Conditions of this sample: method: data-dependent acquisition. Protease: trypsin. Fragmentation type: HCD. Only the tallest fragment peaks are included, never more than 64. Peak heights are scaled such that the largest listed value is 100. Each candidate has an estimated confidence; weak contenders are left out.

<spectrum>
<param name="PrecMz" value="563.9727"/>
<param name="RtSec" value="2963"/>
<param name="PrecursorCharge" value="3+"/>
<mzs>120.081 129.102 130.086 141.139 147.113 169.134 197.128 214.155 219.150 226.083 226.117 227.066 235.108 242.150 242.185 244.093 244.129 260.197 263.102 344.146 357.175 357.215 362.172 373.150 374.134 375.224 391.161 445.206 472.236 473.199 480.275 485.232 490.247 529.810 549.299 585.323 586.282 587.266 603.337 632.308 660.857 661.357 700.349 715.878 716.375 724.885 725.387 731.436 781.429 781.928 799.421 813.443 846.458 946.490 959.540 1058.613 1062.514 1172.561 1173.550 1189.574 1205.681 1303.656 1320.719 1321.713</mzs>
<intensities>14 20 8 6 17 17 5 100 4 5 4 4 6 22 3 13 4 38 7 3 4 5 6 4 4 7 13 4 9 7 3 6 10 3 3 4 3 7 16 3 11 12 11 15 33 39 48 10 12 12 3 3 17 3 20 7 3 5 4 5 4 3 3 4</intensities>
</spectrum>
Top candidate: [+57.0215]-ALQDFVIDKIDDLK
ID confidence: moderate
Assignments: 147.113: y1 +K; 260.197: y2 +L; 375.224: y3 +D; 490.247: y4 +D; 603.337: y5 +I; 731.436: y6 +K; 846.458: y7 +D; 959.540: y8 +I; 480.275: y8++; 1058.613: y9 +V; 529.810: y9++; 1205.681: y10 +F; 1320.719: y11 +D; 660.857: y11++; 724.885: y12++ +Q; 781.429: y13++ +L; 242.150: b2 +[+57.0215]-AL; 485.232: b4 +QD; 632.308: b5 +F; 129.102: y1-H2O; 130.086: y1-NH3; 242.185: y2-H2O; 357.215: y3-H2O; 472.236: y4-H2O; 585.323: y5-H2O; 715.878: y12-H2O++; 716.375: y12-NH3++; 214.155: a2; 235.108: DF-CO internal; 244.093: QD internal; 244.129: DK internal; 263.102: DF internal; 344.146: IDD internal; 357.175: LQD internal; 362.172: DFV internal; 391.161: QDF internal; 120.081: immonium F; 661.357: y11++ M+1; 725.387: y12++ M+1; 781.928: y13++ M+1; 1321.713: y11 M+1